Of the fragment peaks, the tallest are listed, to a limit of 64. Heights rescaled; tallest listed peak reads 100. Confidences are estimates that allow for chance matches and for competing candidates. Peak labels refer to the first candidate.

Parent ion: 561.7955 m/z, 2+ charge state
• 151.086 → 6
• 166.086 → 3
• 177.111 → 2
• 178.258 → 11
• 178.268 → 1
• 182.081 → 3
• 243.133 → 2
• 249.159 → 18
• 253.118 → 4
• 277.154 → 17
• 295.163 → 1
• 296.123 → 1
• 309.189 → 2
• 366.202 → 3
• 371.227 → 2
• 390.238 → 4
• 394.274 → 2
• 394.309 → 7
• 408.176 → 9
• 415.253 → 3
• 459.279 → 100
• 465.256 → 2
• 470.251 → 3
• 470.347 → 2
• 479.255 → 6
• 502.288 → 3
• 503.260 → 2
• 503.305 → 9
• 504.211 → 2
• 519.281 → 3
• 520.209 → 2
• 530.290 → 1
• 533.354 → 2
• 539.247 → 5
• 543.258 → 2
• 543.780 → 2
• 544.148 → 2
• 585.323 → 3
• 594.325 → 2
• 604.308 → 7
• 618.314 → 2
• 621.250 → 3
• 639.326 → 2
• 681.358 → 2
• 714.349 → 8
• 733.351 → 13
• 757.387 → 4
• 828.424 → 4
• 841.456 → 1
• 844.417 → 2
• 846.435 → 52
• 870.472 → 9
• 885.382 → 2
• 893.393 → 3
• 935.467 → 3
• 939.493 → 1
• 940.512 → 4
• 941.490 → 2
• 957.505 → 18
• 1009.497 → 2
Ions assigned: 166.09: y1 +F, 253.12: y2 +S, 366.20: y3 +L, 503.26: y4 +H, 604.31: y5 +T, 733.35: y6 +E, 846.44: y7 +L, 1009.50: y8 +Y, 277.15: b2 +LY, 390.24: b3 +L, 519.28: b4 +E, 757.39: b6 +TH, 870.47: b7 +L, 957.51: b8 +S, 479.26: b8^2+, 828.42: y7-H2O, 939.49: b8-H2O, 470.25: b8-H2O^2+, 249.16: a2, 243.13: internal-LE
First choice: LYLETHLSF, probability 99%
PTMs: none
Formula: C54H79N11O15
Theoretical neutral mass: 1121.5757 Da
Intensity explained: 44%
Bond coverage: 8 of 8
Protein's organism: Homo sapiens
Measured neutral mass: 1121.576 Da

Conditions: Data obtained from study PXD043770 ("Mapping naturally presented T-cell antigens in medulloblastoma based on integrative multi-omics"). Derived from Homo sapiens. The sample: material: brain tumor tissue; clinical group: medulloblastoma; extract: HLA class I immunoprecipitation (W6/32). Enzyme field: none; sample not digested. Spectra from Orbitrap Fusion Lumos, fragmentation method CID.